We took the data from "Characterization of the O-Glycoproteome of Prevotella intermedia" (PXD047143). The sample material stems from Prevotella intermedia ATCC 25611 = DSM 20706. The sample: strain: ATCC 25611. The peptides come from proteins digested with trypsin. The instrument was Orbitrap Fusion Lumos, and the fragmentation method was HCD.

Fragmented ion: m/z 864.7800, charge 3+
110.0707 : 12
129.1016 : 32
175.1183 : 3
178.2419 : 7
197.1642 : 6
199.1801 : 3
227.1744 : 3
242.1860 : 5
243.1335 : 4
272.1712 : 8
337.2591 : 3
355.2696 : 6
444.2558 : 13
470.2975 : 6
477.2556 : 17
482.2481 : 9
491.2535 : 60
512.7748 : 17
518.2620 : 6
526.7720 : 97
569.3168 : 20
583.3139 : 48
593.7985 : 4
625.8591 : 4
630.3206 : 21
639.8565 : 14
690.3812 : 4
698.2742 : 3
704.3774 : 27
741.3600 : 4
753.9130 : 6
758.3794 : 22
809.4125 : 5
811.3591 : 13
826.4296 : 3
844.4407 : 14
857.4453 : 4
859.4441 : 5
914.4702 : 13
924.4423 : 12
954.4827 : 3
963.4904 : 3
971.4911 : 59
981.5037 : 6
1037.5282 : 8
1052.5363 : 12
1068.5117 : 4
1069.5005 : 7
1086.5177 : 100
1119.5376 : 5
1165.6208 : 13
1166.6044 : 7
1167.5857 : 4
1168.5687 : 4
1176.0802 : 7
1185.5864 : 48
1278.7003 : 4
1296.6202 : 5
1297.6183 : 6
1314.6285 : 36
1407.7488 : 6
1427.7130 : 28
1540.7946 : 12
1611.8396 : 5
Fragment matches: [(175.1183, "y1 +R"), (272.1712, "y2 +P"), (444.2558, "y4 +TA"), (630.3206, "y6 +GE"), (758.3794, "y7 +Q"), (857.4453, "y8 +V"), (914.4702, "y9 +G"), (971.4911, "y10 +G"), (1086.5177, "y11 +D"), (1185.5864, "y12 +V"), (1314.6285, "y13 +E"), (1427.7130, "y14 +I"), (1540.7946, "y15 +I"), (1611.8396, "y16 +A"), (1119.5376, "y22(2+)"), (1176.0802, "y23(2+) +I"), (242.1860, "b2 +KL"), (355.2696, "b3 +I"), (470.2975, "b4 +D"), (844.4407, "b8"), (981.5037, "b9 +H"), (491.2535, "b9(2+)"), (1052.5363, "b10 +A"), (526.7720, "b10(2+)"), (1165.6208, "b11 +I"), (583.3139, "b11(2+)"), (1278.7003, "b12 +I"), (639.8565, "b12(2+)"), (1407.7488, "b13 +E"), (704.3774, "b13(2+)"), (753.9130, "b14(2+) +V"), (741.3600, "y7-NH3"), (1068.5117, "y11-H2O"), (1069.5005, "y11-NH3"), (1167.5857, "y12-H2O"), (1168.5687, "y12-NH3"), (1296.6202, "y13-H2O"), (337.2591, "b3-H2O"), (826.4296, "b8-H2O"), (963.4904, "b9-H2O"), (482.2481, "b9-H2O(2+)"), (518.2620, "b10-NH3(2+)"), (859.4441, "b17-H2O(2+)"), (199.1801, "int LI-CO"), (227.1744, "int LI"), (243.1335, "int IE"), (110.0707, "immonium H"), (1297.6183, "y13-H2O iso1")]
First choice: KLIDETGSHAIIEVDGGVQGETAPR (0.99)
Modifications: none
Elemental formula: C110H182N32O40
Precursor error: -0.4 ppm
Matched intensity: 83%
Cleavages seen: 18 of 24
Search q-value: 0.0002
Protein match: Ribulose-phosphate 3-epimerase (rpe, A0A2D3L4B5)
Location: 161-185
Precursor neutral mass: 2591.318 Da
Order taken from the database: K1-L2, E5-S8, G20-E21, T22-A23